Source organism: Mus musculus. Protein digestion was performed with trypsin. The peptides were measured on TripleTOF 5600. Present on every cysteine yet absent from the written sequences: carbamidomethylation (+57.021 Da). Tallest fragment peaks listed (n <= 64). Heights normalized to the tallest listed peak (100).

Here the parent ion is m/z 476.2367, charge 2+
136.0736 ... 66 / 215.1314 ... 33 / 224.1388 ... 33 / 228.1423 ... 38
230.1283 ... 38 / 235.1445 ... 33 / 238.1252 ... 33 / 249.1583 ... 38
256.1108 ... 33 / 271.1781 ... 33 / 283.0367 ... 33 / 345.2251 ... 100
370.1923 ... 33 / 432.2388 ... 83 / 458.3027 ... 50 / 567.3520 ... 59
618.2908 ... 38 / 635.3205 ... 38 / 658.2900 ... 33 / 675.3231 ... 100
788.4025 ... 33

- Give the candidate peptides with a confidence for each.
  * YLQDWAR [0.95]

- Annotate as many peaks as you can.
  432.2388: y3, 675.3231: y5, 788.4025: y6, 658.2900: y5-NH3, 249.1583: a2, 136.0736: imm. Y

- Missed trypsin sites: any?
  Count: 0.

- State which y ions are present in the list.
  y3, y5 and y6.